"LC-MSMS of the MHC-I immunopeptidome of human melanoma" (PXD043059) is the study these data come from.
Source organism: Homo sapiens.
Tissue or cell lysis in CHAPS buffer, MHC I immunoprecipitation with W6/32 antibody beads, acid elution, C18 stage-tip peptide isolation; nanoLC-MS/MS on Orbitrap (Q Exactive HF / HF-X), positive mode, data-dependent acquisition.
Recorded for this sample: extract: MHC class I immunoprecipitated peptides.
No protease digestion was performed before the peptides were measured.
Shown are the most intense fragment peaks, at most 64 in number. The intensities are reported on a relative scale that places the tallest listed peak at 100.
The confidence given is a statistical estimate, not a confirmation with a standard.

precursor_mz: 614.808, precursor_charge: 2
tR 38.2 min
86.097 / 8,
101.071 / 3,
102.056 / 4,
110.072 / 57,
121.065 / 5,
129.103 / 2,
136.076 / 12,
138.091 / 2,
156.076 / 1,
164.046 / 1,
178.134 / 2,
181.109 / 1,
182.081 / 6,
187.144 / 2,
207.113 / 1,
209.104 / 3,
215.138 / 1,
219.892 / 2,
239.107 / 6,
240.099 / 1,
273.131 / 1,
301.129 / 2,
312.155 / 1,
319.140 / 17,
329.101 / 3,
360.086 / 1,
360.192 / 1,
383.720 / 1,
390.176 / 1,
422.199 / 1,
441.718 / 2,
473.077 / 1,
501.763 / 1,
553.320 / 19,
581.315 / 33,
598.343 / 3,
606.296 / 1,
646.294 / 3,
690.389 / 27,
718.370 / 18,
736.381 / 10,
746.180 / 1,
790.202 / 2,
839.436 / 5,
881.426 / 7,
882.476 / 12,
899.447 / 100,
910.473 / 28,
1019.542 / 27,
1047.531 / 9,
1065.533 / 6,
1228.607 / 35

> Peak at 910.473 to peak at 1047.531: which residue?
The gap equals 137.058 and corresponds to histidine (H), which has a residue mass of 137.059.

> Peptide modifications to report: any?
None.

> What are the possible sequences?
LTDPRGAQAHY 0.99

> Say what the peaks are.
182.081 (y1), 319.140 (y2), 390.176 (y3), 646.294 (y6), 899.447 (y8), 215.138 (b2), 839.436 (b8), 910.473 (b9), 1047.531 (b10), 301.129 (y2-H2O), 441.718 (y8-NH3 2+), 312.155 (b3-H2O), 187.144 (a2), 882.476 (a9), 1019.542 (a10), 606.296 (p-NH3 2+), 1228.607 (p), 181.109 (int AH-CO), 209.104 (int AH), 581.315 (int PRGAQA), 86.097 (L/I immonium), 101.071 (Q immonium), 110.072 (H immonium), 136.076 (Y immonium)

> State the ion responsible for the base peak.
m/z 899.447 represents y8, namely the last 8 residues (PRGAQAHY), charge 1+.